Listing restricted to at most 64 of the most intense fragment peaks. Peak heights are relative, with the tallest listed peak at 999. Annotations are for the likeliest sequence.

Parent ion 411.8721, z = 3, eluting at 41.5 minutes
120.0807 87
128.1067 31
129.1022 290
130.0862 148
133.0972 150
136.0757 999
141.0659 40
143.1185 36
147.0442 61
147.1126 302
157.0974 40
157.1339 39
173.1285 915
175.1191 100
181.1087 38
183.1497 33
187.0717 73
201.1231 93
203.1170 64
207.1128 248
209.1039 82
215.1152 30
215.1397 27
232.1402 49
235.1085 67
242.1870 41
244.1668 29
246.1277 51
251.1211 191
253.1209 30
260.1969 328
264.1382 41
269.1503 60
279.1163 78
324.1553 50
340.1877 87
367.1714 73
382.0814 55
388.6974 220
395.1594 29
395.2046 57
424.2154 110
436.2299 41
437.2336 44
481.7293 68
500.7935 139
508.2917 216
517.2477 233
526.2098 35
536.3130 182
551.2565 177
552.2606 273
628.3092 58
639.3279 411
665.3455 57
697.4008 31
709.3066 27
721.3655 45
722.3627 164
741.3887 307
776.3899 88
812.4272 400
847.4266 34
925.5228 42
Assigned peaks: 175.1191 [y1 +R] | 232.1402 [y2 +G] | 395.2046 [y3 +Y] | 508.2917 [y4 +L] | 639.3279 [y5 +M] | 776.3899 [y6 +H] | 388.6974 [y6(2+)] | 847.4266 [y7 +A] | 424.2154 [y7(2+)] | 481.7293 [y8(2+) +D] | 517.2477 [y9(2+) +A] | 201.1231 [b2 +SL] | 215.1152 [y2-NH3] | 173.1285 [a2] | 244.1668 [a3] | 181.1087 [int(AH-CO)] | 187.0717 [int(AD)] | 209.1039 [int(AH)] | 136.0757 [immonium Y]
Top candidate: SLADAHMLYGR (confidence 99%)
Formula: C53H84N16O16S | Monoisotopic mass: 1232.5972 Da | Backbone bonds with an ion: 9 of 10 | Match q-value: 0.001 | Protein match: Apolipoprotein M (LOC127358085, A0A8P4G5L4) | Position in protein: 34-44 | Taxon: Dicentrarchus labrax | Precursor neutral mass: 1232.594 Da | Termini: one end was not made by the enzyme | Order taken from the database: S1-L2

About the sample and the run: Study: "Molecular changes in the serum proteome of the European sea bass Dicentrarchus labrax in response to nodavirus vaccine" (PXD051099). In terms of species, the sample is from Dicentrarchus labrax. Recorded for this sample: material: blood serum. Protease: trypsin. Acquisition was done on Orbitrap Exploris 480.